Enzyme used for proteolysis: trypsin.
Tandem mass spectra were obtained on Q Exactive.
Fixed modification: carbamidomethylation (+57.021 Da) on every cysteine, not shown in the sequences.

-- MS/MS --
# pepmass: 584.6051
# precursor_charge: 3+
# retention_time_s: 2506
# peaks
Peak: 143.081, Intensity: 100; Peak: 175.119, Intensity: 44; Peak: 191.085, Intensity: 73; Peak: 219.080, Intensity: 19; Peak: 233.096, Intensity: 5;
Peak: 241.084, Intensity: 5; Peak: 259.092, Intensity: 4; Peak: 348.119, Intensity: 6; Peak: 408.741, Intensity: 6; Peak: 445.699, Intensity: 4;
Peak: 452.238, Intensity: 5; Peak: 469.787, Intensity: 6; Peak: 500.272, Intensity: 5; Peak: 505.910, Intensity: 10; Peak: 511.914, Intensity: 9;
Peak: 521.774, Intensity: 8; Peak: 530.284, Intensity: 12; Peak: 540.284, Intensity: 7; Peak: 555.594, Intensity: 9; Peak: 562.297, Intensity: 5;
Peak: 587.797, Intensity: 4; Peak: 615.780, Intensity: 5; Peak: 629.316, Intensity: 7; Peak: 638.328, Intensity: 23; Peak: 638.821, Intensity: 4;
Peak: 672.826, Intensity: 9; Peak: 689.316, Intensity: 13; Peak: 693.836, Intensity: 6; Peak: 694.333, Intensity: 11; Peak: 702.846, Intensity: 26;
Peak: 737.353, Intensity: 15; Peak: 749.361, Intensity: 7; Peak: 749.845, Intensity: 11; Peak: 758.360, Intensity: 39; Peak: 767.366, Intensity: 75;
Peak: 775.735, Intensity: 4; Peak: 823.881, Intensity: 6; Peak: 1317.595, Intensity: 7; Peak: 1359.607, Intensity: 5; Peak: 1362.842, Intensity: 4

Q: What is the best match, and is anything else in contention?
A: SMEETDNEREISRR
Confidence in the match: 0.99

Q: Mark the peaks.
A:
y1	175.119
a2	191.085
b2	219.080
internal EE-H2O	241.084
internal EE	259.092
b3	348.119
y6++	408.741
y12+++	511.914
y8-NH3++	521.774
y8++	530.284
y13+++	555.594
y9++	587.797
y10-H2O++	629.316
y10++	638.328
y11-H2O++	693.836
y11-NH3++	694.333
y11++	702.846
y12-H2O++	758.360
y12++	767.366
y13-H2O++	823.881